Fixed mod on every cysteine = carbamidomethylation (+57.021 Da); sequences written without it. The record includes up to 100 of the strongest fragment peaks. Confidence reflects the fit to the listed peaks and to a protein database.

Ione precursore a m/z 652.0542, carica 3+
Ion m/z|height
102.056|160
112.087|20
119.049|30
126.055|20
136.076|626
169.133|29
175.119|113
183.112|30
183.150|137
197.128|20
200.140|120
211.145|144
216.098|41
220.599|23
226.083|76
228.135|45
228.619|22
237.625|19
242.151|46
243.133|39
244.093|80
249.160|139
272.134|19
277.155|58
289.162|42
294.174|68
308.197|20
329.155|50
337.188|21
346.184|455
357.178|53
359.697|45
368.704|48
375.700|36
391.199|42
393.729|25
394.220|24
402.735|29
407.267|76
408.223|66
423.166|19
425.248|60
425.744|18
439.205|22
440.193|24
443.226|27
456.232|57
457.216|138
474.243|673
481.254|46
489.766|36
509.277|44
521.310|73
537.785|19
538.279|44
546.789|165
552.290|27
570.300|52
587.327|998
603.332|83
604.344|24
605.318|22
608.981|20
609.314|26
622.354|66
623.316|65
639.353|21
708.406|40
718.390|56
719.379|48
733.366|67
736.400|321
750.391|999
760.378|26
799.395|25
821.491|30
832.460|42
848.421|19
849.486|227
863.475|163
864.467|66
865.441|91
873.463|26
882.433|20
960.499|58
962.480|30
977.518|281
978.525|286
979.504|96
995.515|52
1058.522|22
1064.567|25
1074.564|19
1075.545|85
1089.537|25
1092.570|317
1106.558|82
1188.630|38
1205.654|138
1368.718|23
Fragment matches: 112.087 [imm(R-NH3)], 136.076 [imm(Y)], 175.119 [y1], 249.160 [a2], 277.155 [b2], 359.697 [b6-H2O²⁺], 368.704 [b6²⁺], 425.248 [b7²⁺], 605.318 [b5-H2O], 623.316 [b5], 708.406 [a6], 718.390 [b6-H2O], 719.379 [b6-NH3], 736.400 [b6], 821.491 [a7], 832.460 [b7-NH3], 849.486 [b7], 864.467 [y7]
Shortlist: {"LYMKSLLKIFAWATLR": "90%"}
PTMs: none | Molecular formula: C95H152N22O20S | Precursor error: +6.8 ppm | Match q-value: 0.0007 | Organism: Homo sapiens | Precursor neutral mass: 1953.141 Da
Further peaks fit a co-eluting peptide: IPPVNTNLENLYLQGNR [z=3] - 211.145 [b2], 289.162 [y2], 308.197 [b3], 346.184 [y3], 474.243 [y4], 622.354 [b6], 978.525 [b9], 1106.558 [y9]

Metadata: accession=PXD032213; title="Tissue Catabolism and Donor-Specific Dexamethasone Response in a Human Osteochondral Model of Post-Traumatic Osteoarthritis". The biological source of the sample is Homo sapiens. Digested with trypsin. Mass spectrometer Q Exactive HF-X, fragmentation HCD.